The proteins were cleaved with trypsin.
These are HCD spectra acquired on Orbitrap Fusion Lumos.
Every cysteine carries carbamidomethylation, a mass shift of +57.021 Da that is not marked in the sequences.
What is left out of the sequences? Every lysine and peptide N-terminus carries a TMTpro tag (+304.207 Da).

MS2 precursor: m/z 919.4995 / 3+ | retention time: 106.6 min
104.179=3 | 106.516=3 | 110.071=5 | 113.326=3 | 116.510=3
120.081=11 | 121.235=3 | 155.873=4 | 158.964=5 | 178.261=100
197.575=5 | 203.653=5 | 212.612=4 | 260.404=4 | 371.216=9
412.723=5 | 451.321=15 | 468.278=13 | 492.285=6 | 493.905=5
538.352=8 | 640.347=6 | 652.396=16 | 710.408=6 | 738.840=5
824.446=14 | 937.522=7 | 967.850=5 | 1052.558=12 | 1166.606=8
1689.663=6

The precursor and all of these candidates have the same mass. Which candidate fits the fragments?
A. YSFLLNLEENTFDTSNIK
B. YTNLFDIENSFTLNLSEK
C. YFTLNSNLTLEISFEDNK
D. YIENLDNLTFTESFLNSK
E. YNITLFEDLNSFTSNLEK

D (YIENLDNLTFTESFLNSK).

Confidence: 90%
Fragment matches:
120.081 → Imm-F
451.321 → y1
468.278 → b1
538.352 → y2
652.396 → y3
710.408 → b3
824.446 → b4
937.522 → b5
1052.558 → b6
1166.606 → b7